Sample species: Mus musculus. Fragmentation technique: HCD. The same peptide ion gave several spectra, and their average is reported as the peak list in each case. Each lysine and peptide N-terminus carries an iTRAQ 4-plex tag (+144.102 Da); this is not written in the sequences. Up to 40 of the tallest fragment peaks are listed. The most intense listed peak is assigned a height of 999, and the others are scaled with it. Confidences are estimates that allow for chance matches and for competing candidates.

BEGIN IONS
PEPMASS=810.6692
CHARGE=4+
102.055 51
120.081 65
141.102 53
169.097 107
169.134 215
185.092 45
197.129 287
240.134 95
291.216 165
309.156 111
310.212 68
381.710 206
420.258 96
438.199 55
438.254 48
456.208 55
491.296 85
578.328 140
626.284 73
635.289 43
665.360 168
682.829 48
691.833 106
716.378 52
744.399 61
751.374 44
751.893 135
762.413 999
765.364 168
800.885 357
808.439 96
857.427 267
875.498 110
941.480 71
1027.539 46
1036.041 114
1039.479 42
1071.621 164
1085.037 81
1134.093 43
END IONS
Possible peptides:
1) RRGSGS(ph)VDETLFALPAASEPVIPSSAEK, low, 55%
2) RRGS(ph)GSVDETLFALPAASEPVIPSSAEK, very low, 25%
3) RRGSGSVDET(ph)LFALPAASEPVIPSSAEK, very low, 15%
Same sequence; the site is what is uncertain.
Species: Mus musculus
Peaks accounted for for the leading candidate:
imm. E 102.055
imm. F 120.081
internal PA-CO 141.102
internal PA 169.097
internal PV-CO 169.134
internal PS 185.092
internal PV 197.129
internal PAA 240.134
y1 291.216
internal PVI 310.212
y6++ 381.710
y2 420.258
y7++ 438.254
internal PAASE 456.208
y3 491.296
y4 578.328
b10-H2O++ 626.284
b10++ 635.289
y5 665.360
b11-H2O++ 682.829
b11++ 691.833
b12-H3PO4++ 716.378
y6-H2O 744.399
b13-H3PO4++ 751.893
y6 762.413
b12++ 765.364
b13++ 800.885
b14-H3PO4++ 808.439
b14++ 857.427
y7 875.498
b16++ 941.480
b19-H3PO4++ 1036.041
b8 1039.479
y9 1071.621
b19++ 1085.037
b21-H3PO4++ 1134.093